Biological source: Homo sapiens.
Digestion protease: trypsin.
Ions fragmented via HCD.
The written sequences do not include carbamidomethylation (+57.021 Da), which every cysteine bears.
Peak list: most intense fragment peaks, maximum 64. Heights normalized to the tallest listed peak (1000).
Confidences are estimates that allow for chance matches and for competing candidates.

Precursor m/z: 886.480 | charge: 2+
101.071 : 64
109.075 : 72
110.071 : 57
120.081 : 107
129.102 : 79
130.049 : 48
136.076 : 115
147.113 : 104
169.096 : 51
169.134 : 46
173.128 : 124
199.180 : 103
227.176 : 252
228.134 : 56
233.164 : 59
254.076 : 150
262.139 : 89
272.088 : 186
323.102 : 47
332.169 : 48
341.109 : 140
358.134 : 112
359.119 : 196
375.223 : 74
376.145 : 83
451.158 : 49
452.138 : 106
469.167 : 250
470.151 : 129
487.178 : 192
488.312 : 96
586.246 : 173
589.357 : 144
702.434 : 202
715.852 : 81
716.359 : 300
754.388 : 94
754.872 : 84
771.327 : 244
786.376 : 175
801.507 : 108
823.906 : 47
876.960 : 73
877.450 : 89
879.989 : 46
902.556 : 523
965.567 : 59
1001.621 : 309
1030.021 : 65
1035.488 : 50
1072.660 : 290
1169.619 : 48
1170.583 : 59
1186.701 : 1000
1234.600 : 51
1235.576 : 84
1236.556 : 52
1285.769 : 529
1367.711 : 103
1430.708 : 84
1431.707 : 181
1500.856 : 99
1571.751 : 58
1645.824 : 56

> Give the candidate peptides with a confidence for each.
#1 [Acetyl]-DNSQVNAVTVLTLLDK (99%)

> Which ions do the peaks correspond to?
101.071  immonium Q
129.102  y1-H2O
130.049  a1
147.113  y1
199.180  LL-CO internal
227.176  LL internal
228.134  QV internal
254.076  b2-H2O
262.139  y2
272.088  b2
341.109  b3-H2O
359.119  b3
375.223  y3
469.167  b4-H2O
470.151  b4-NH3
487.178  b4
488.312  y4
586.246  b5
589.357  y5
702.434  y6
771.327  b7
801.507  y7
902.556  y8
1001.621  y9
1072.660  y10
1186.701  y11
1285.769  y12
1500.856  y14

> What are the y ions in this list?
y1, y2, y3, y4, y5, y6, y7, y8, y9, y10, y11, y12 and y14.

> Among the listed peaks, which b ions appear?
b2, b3, b4, b5 and b7.

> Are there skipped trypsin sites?
No site was missed.